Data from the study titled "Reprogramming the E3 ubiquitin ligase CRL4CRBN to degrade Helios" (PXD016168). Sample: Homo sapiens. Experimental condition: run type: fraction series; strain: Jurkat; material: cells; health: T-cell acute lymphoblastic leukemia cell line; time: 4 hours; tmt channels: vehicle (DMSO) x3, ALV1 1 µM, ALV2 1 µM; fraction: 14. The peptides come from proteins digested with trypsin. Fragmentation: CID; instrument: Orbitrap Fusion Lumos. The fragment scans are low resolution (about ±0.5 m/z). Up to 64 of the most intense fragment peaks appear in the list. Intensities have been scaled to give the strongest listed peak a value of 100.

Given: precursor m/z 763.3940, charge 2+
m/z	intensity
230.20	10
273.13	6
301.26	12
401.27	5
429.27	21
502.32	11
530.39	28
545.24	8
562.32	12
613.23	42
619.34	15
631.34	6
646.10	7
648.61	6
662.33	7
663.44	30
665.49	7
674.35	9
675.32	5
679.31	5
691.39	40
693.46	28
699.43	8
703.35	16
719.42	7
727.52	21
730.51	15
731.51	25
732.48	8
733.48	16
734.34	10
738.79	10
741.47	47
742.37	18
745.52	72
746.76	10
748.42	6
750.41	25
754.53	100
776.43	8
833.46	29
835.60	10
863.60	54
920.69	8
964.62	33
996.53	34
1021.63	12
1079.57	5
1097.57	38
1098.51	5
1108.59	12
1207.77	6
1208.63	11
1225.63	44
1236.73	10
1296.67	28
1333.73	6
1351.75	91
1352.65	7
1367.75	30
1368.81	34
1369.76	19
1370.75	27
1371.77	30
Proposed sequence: [TMT6plex]-AQTYGLTGSQDR
Estimated confidence: 99%
Molecular formula: C61[13C]4H105N18[15N]O23
Theoretical neutral mass: 1524.7735 Da
Error: -0.1 ppm
Bonds covered: 11 of 11
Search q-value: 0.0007
Peptide ends: one end was not made by the enzyme
Residues the ladder does not order: none
Assignments: 301.26 = b(1) | 429.27 = b(2) | 502.32 = a(3) | 530.39 = b(3) | 545.24 = y(5)-NH3 | 562.32 = y(5) | 613.23 = y(11)++ | 663.44 = y(6) | 665.49 = a(4) | 693.46 = b(4) | 733.48 = b(5)-NH3 | 750.41 = b(5) | 754.53 = precursor-H2O++ | 776.43 = y(7) | 833.46 = y(8) | 835.60 = a(6) | 863.60 = b(6) | 964.62 = b(7) | 996.53 = y(9) | 1021.63 = b(8) | 1079.57 = y(10)-H2O | 1097.57 = y(10) | 1098.51 = y(10) M+1 | 1108.59 = b(9) | 1207.77 = y(11)-H2O | 1208.63 = y(11)-NH3 | 1225.63 = y(11) | 1236.73 = b(10) | 1333.73 = b(11)-H2O | 1351.75 = b(11) | 1352.65 = b(11) M+1